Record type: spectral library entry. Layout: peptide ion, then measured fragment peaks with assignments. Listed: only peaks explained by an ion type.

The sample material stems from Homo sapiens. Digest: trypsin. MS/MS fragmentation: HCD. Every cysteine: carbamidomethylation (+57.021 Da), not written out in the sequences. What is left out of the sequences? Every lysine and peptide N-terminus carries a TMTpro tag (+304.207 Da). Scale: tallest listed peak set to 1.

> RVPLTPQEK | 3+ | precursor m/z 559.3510
mass=231.162;height=0.220 b1^2+
mass=305.215;height=0.268 whole tag
mass=355.161;height=0.145 internal PQE
mass=403.241;height=0.339 y4^2+
mass=436.288;height=0.260 b5^2+
mass=451.321;height=0.776 y1
mass=461.317;height=0.252 b1
mass=532.389;height=0.137 a2
mass=543.359;height=0.872 b2-NH3
mass=548.843;height=0.207 b7^2+
mass=580.363;height=0.571 y2
mass=599.368;height=0.139 y8-H2O^2+
mass=613.364;height=0.158 b8^2+
mass=691.396;height=0.210 y3-NH3
mass=708.423;height=0.259 y3
mass=742.525;height=0.237 a4
mass=753.497;height=0.274 b4-NH3
mass=770.521;height=0.207 b4
mass=805.474;height=1.000 y4
mass=843.574;height=0.437 a5
mass=853.557;height=0.167 b5-H2O
mass=854.546;height=0.273 b5-NH3
mass=871.569;height=0.503 b5
mass=1096.684;height=0.151 b7
mass=1116.658;height=0.173 y7
mass=1197.726;height=0.196 y8-H2O
mass=1225.722;height=0.207 b8
Est. probability: 0.99

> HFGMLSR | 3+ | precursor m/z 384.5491
mass=110.071;height=0.444 immonium H
mass=112.087;height=0.031 immonium R-NH3
mass=120.081;height=1.000 immonium F
mass=158.092;height=0.068 y1-NH3
mass=175.119;height=0.216 y1
mass=189.069;height=0.030 internal GM
mass=201.123;height=0.028 internal LS
mass=205.097;height=0.031 internal FG
mass=221.640;height=0.193 b1^2+
mass=245.124;height=0.107 y2-NH3
mass=262.151;height=0.071 y2
mass=295.176;height=0.027 b2^2+
mass=305.215;height=0.290 whole tag
mass=323.686;height=0.089 b3^2+
mass=336.137;height=0.035 internal FGM
mass=358.209;height=0.050 y3-NH3
mass=375.234;height=0.148 y3
mass=414.279;height=0.185 a1
mass=442.274;height=0.348 b1
mass=506.274;height=0.101 y4
mass=563.296;height=0.413 y5
mass=710.362;height=0.225 y6
Est. probability: 0.99

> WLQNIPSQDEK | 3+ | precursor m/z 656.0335
mass=305.215;height=0.379 whole tag
mass=451.321;height=1.000 y1
mass=463.300;height=0.100 a1
mass=491.295;height=0.398 b1
mass=580.363;height=0.180 y2
mass=604.378;height=0.341 b2
mass=695.390;height=0.132 y3
mass=732.436;height=0.294 b3
mass=818.487;height=0.100 a4
mass=819.490;height=0.103 a4 isotope
mass=846.480;height=0.426 b4
mass=910.476;height=0.096 y5
mass=1007.529;height=0.151 y6
Est. probability: 0.99